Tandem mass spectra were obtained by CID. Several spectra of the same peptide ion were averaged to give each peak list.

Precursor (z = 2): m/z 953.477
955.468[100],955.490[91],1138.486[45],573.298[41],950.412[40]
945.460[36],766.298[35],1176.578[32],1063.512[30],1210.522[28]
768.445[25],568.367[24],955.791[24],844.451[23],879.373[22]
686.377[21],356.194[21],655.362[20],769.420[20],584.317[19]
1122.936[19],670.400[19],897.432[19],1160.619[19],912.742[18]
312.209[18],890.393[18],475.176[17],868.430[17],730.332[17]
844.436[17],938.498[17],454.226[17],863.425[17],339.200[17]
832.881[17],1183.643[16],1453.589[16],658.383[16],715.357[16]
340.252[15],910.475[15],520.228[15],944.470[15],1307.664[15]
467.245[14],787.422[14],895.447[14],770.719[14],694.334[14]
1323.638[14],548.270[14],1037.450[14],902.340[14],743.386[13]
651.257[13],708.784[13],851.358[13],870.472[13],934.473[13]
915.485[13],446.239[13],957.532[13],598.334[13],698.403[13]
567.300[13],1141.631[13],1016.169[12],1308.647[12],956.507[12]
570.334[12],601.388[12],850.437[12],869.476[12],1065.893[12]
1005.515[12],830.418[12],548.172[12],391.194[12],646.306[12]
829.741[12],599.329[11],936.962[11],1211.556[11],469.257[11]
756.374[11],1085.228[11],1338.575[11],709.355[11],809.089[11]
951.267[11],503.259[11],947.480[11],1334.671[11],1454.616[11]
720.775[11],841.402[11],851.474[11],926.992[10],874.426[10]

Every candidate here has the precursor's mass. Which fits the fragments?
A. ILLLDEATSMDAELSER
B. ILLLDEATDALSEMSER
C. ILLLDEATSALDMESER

Candidate C.

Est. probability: 0.99
Interpreted peaks:
m/z 340.252: b3
m/z 391.194: y3
m/z 520.228: y4
m/z 568.367: b5
m/z 651.257: y5
m/z 766.298: y6
m/z 768.445: b7
m/z 851.474: b8-H2O
m/z 869.476: b8
m/z 870.472: b8 iso1
m/z 879.373: y7
m/z 938.498: b9-H2O
m/z 944.470: parent-H2O++
m/z 950.412: y8
m/z 956.507: b9
m/z 1037.450: y9
m/z 1138.486: y10
m/z 1338.575: y12
m/z 1453.589: y13
m/z 1454.616: y13 iso1